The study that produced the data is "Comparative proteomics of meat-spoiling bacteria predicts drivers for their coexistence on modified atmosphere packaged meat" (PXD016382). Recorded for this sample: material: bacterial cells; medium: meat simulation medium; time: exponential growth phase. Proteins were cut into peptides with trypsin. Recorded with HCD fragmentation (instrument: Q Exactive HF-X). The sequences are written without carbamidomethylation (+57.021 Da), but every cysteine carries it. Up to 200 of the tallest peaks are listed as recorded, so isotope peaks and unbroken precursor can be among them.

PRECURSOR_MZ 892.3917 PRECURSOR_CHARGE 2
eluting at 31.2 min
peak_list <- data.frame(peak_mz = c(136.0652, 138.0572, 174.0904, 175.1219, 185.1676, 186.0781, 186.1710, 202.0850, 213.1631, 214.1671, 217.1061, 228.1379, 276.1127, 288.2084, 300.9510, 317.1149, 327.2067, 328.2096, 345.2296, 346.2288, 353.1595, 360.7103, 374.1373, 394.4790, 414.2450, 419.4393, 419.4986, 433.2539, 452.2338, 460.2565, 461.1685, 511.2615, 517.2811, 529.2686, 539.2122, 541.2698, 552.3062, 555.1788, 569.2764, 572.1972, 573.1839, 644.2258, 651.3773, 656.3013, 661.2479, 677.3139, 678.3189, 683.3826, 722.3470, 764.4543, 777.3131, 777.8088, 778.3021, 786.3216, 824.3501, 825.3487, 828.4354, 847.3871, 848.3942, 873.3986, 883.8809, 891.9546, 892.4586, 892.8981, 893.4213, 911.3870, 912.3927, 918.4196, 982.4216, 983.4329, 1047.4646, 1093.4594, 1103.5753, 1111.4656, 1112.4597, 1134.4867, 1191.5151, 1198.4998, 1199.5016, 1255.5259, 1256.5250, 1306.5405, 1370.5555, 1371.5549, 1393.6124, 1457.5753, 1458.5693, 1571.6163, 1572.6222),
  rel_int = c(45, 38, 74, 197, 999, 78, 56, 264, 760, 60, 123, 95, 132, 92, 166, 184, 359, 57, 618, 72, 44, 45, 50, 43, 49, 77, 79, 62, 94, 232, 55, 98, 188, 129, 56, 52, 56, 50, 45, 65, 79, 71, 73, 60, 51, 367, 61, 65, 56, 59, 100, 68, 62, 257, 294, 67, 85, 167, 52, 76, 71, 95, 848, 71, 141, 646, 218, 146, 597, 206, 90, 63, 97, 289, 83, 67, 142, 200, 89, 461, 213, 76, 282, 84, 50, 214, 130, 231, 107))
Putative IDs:
1) VINSDGSEASM[+15.9949]CGN[+0.9840]GLR: 0.99
Modified residues: oxidation on M11 and deamidation on N14 | Elemental formula: C68H114N22O30S2 | Monoisotopic mass: 1782.7513 Da | Mass error: +9.9 ppm | Explained intensity: 76% | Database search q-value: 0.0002 | Neutral mass: 1782.769 Da | Order not shown by the fragments: V1-I2
What each peak is: 174.0904 (internal NS-CO), 175.1219 (y1), 185.1676 (a2), 186.1710 (a2 M+1), 202.0850 (internal NS), 213.1631 (b2), 214.1671 (b2 M+1), 228.1379 (internal IN), 288.2084 (y2), 317.1149 (internal NSD), 327.2067 (b3), 328.2096 (b3 M+1), 345.2296 (y3), 374.1373 (internal NSDG), 414.2450 (b4), 460.2565 (y4), 511.2615 (b5-H2O), 517.2811 (y5), 529.2686 (b5), 656.3013 (b7-NH3), 677.3139 (y6), 678.3189 (y6 M+1), 777.3131 (y15-H2O^2), 777.8088 (y15-H2O^2 M+1), 786.3216 (y15^2), 824.3501 (y7), 825.3487 (y7 M+1), 847.3871 (y8-CH4SO), 848.3942 (y8-CH4SO M+1), 873.3986 (b9), 883.8809 (precursor-NH3^2), 911.3870 (y8), 912.3927 (y8 M+1), 918.4196 (y9-CH4SO), 982.4216 (y9), 983.4329 (y9 M+1), 1047.4646 (y10-CH4SO), 1093.4594 (y10-H2O), 1111.4656 (y10), 1112.4597 (y10 M+1), 1191.5151 (y12-CH4SO), 1198.4998 (y11), 1199.5016 (y11 M+1), 1255.5259 (y12), 1256.5250 (y12 M+1), 1306.5405 (b13-H2O), 1370.5555 (y13), 1371.5549 (y13 M+1), 1457.5753 (y14), 1458.5693 (y14 M+1), 1571.6163 (y15), 1572.6222 (y15 M+1)